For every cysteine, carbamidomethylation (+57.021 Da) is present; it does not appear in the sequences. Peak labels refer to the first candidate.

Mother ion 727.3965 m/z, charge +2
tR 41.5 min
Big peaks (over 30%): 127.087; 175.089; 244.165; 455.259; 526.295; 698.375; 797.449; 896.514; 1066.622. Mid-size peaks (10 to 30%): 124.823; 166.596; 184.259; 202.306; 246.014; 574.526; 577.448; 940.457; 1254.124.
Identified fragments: 175.089 = a2, 244.165 = y2, 455.259 = y4, 526.295 = y5, 698.375 = y7, 797.449 = y8, 896.514 = y9, 1066.622 = y11
Proposed peptide: AMGGAGLVVATAPNPK, strong
Modified residues: none; Intensity explained: 65%; Backbone bonds with an ion: 7 of 15; Protein's organism: Aspergillus brasiliensis; Measured neutral mass: 1452.778 Da

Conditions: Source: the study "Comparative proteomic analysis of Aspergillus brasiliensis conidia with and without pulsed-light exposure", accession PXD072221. Source species: Aspergillus brasiliensis CBS 101740. Sample conditions: strain: CBS 101740; material: conidia; treatment: pulsed light; dose: 1.24 J/cm2. Enzymatic digestion was performed using trypsin. Recorded on Q Exactive HF.